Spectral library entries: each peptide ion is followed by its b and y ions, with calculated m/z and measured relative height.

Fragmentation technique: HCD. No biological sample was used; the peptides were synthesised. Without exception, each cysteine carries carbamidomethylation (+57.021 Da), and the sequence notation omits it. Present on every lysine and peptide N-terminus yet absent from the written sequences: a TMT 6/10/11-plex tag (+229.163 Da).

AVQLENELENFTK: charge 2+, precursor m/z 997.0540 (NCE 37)
- 301.207 [98] b1
- 376.276 [66] y1
- 400.276 [77] b2
- 477.323 [44] y2
- 528.334 [100] b3
- 624.392 [30] y3
- 641.418 [39] b4
- 738.435 [40] y4
- 770.461 [38] b5
- 867.477 [25] y5
- 884.504 [22] b6
- 980.561 [21] y6
- 1013.547 [34] b7
- 1109.604 [10] y7
- 1126.631 [14] b8
- 1223.647 [14] y8
- 1255.673 [14] b9
- 1352.690 [14] y9
- 1369.716 [9] b10
- 1465.774 [8] y10
- 1516.785 [4] b11
- 1593.832 [5] y11
- 1617.832 [2] b12
- 1692.901 [3] y12

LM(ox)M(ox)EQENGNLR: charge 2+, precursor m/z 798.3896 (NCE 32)
- 175.119 [86] y1
- 288.203 [14] y2
- 343.254 [100] b1
- 402.246 [5] y3
- 459.267 [15] y4
- 490.290 [21] b2
- 573.310 [83] y5
- 702.353 [41] y6
- 830.411 [66] y7
- 894.426 [14] b5
- 959.454 [64] y8
- 1023.469 [16] b6
- 1106.490 [14] y9
- 1253.525 [12] y10
- 1308.576 [8] b9
- 1421.660 [8] b10

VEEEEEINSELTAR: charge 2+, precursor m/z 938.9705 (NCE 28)
- 175.119 [54] y1
- 246.156 [13] y2
- 329.239 [100] b1
- 347.204 [13] y3
- 458.281 [70] b2
- 460.288 [63] y4
- 587.324 [50] b3
- 589.330 [7] y5
- 676.362 [14] y6
- 716.366 [41] b4
- 790.405 [25] y7
- 845.409 [37] b5
- 903.489 [37] y8
- 974.452 [48] b6
- 1032.532 [23] y9
- 1087.536 [30] b7
- 1161.575 [19] y10
- 1201.579 [13] b8
- 1288.611 [7] b9
- 1290.617 [24] y11
- 1417.653 [21] b10
- 1419.660 [24] y12
- 1530.737 [12] b11
- 1548.702 [36] y13
- 1631.785 [3] b12
- 1702.822 [7] b13

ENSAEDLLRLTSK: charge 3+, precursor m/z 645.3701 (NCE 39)
- 359.213 [16] b1
- 376.276 [14] y1
- 417.274 [4] y5²⁺
- 463.308 [20] y2
- 473.256 [8] b2
- 473.816 [4] y6²⁺
- 530.358 [100] y7²⁺
- 560.288 [8] b3
- 564.355 [28] y3
- 587.871 [17] y8²⁺
- 629.335 [12] b9²⁺
- 631.325 [12] b4
- 652.393 [2] y9²⁺
- 677.440 [23] y4
- 685.878 [1] b10²⁺
- 687.911 [4] y10²⁺
- 731.427 [5] y11²⁺
- 736.401 [1] b11²⁺
- 760.367 [10] b5
- 788.449 [10] y12²⁺
- 875.394 [44] b6
- 988.478 [10] b7
- 1101.562 [2] b8

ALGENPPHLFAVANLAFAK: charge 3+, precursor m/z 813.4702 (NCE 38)
- 301.207 [8] b1
- 376.276 [20] y1
- 414.291 [9] b2
- 447.313 [19] y2
- 471.313 [7] b3
- 523.285 [64] b8²⁺
- 579.827 [22] b9²⁺
- 594.381 [19] y3
- 600.355 [25] b4
- 653.361 [19] b10²⁺
- 665.418 [19] y4
- 688.880 [16] b11²⁺
- 714.398 [100] b5
- 738.414 [4] b12²⁺
- 773.933 [2] b13²⁺
- 778.502 [6] y5
- 811.451 [6] b6
- 830.954 [2] b14²⁺
- 892.545 [7] y6
- 963.582 [9] y7
- 1045.563 [3] b8
- 1062.651 [3] y8
- 1133.688 [3] y9
- 1280.756 [3] y10

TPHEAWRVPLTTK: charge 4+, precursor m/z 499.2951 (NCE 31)
- 239.165 [5] y2²⁺
- 283.168 [66] b3²⁺
- 289.689 [3] y3²⁺
- 331.218 [27] b1
- 347.690 [49] b4²⁺
- 369.868 [15] b7³⁺
- 376.276 [33] y1
- 383.208 [16] b5²⁺
- 394.758 [2] y5²⁺
- 402.891 [26] b8³⁺
- 428.271 [7] b2
- 435.242 [32] b9³⁺
- 472.936 [25] b10³⁺
- 476.248 [1] b6²⁺
- 477.323 [57] y2
- 506.619 [11] b11³⁺
- 522.342 [5] y7²⁺
- 522.970 [2] y11³⁺
- 554.298 [10] b7²⁺
- 555.321 [5] y12³⁺
- 565.330 [18] b3
- 578.371 [49] y3
- 603.833 [25] b8²⁺
- 615.382 [36] y8²⁺
- 650.901 [96] y9²⁺
- 691.455 [5] y4
- 708.901 [31] b10²⁺
- 715.422 [100] y10²⁺
- 759.425 [8] b11²⁺
- 765.409 [1] b5
- 783.951 [4] y11²⁺
- 788.508 [10] y5
- 809.949 [1] b12²⁺
- 887.576 [2] y6

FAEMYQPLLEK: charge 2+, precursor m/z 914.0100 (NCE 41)
- 376.276 [47] y1
- 377.239 [44] b1
- 448.276 [35] b2
- 505.318 [30] y2
- 577.318 [100] b3
- 618.402 [24] y3
- 708.359 [70] b4
- 731.486 [7] y4
- 828.539 [63] y5
- 871.422 [43] b5
- 956.598 [4] y6
- 999.481 [39] b6
- 1096.533 [3] b7
- 1119.661 [4] y7
- 1209.618 [4] b8
- 1250.702 [2] y8
- 1322.702 [1] b9
- 1450.781 [1] y10

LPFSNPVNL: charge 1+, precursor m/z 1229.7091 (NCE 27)
- 246.145 [2] y2
- 343.254 [40] b1
- 440.307 [3] b2
- 442.266 [17] y4
- 556.309 [4] y5
- 587.375 [19] b3
- 643.341 [1] y6
- 674.407 [22] b4
- 788.450 [100] b5
- 885.503 [7] b6
- 887.462 [87] y8
- 984.572 [29] b7
- 1098.615 [26] b8